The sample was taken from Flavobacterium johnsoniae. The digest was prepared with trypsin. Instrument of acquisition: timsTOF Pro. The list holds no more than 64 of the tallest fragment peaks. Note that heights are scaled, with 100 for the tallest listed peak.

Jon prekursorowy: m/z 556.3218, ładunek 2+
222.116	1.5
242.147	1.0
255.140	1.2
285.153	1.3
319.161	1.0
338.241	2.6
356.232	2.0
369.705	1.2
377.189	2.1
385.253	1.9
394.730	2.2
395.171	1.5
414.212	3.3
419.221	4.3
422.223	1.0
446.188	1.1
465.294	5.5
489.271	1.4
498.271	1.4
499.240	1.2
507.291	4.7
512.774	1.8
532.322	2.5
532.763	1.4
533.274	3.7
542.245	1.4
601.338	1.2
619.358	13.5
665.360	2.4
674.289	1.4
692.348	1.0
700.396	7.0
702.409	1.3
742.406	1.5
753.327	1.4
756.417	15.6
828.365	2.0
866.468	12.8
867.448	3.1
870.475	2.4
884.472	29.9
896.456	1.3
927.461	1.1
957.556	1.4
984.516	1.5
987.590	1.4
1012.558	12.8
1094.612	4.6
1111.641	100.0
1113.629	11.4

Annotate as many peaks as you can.
prec 1111.64; y7 884.47; y6 756.42; y5 619.36; y8 1012.56; y7-H2O 866.47; y7-NH3 867.45; y4 532.32; b3 356.23; y3 385.25; y8-NH3++ 498.27; y5-H2O 601.34; y6-H2O++ 369.71

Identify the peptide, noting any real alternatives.
1. VKQHSFLPR [high]

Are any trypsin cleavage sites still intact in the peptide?
Cleavage was missed after K2, for a total of 1.

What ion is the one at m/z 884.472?
m/z 884.472, ion y7, the last 7 residues (QHSFLPR), charge 1+.

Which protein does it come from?
TonB-dependent receptor (BKM63_19530, A0A1J7BN65), residues 568 to 576 (not unique: other genes encoding it, 1).